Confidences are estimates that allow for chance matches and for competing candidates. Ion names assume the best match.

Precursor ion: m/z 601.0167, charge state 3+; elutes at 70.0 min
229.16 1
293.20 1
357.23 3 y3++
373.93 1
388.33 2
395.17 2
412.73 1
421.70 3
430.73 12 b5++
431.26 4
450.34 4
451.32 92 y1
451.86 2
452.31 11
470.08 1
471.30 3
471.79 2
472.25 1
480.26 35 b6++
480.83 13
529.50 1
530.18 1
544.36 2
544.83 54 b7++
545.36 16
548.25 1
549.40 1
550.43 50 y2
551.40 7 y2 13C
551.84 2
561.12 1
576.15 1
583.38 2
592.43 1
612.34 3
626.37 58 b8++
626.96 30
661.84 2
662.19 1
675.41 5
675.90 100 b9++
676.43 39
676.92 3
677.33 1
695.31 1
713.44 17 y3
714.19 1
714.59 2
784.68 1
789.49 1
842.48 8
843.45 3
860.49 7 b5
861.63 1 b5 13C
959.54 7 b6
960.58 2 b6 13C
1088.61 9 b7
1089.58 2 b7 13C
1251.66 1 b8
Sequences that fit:
1. (tmtpro)-QINEAVEYVK(tmtpro) [very strong, 99%]
Modifications: a TMTpro tag on the N-terminus and a TMTpro tag on K10
Chemical formula: C69[13C]14H135N15[15N]4O24
Share of listed intensity explained: 71%
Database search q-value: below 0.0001
Protein: Chaperone protein DnaK (KY5_6294c, A0A291QIA0)
Protein's organism: Streptomyces formicae
Precursor neutral mass: 1800.028 Da
Order not shown by the fragments: Q1-A5

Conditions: The sample was prepared from Streptomyces formicae. Experimental condition: material: whole-cell biomass; medium: SFM agar; time: 5 days growth. Digest: trypsin. Fragmentation: CID; instrument: Orbitrap Eclipse. Fragment masses are of low resolution, good to about 0.5 m/z.